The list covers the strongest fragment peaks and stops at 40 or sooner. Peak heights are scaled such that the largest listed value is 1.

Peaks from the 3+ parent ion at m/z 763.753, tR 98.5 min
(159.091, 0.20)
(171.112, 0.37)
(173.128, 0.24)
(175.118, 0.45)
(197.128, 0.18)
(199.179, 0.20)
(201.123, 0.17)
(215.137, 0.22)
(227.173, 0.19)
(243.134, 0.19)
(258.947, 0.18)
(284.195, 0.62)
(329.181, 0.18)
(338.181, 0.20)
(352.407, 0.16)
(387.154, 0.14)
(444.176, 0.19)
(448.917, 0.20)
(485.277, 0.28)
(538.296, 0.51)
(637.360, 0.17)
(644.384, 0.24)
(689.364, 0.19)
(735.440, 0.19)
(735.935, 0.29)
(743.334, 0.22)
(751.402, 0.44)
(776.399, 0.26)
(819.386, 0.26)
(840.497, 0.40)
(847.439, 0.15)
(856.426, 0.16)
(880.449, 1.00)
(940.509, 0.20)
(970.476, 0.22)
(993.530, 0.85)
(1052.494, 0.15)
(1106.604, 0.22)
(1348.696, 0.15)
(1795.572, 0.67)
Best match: GIILTDNLTNQLIENVSIYR (secure)
PTMs: none | Elemental formula: C101H169N27O33 | Matched intensity: 57% | Backbone bonds with an ion: 11 of 19 | Neutral mass: 2288.237 Da | Residues the ladder does not order: G1-I2, L4-T9, N10-Q11, S17-I18
Peaks accounted for: {"y1 +R": 175.118, "y2 +Y": 338.181, "y4 +SI": 538.296, "y5 +V": 637.360, "y6 +N": 751.402, "y7 +E": 880.449, "y8 +I": 993.530, "y9 +L": 1106.604, "y11 +NQ": 1348.696, "b2 +GI": 171.112, "b3 +I": 284.195, "int SI-28": 173.128, "int LT-18": 197.128, "int II-28": 199.179, "int SI": 201.123, "int LT": 215.137, "int II": 227.173, "int IE": 243.134, "int NLT": 329.181}

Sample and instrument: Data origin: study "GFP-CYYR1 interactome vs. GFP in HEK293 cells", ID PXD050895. The sample analysed here came from Homo sapiens. Conditions of this sample: strain: HEK293; material: cell lysate; extract: GFP-Trap affinity pull-down. Proteolysis: trypsin. The mass spectrometer used was Q Exactive HF-X, with HCD as the fragmentation method.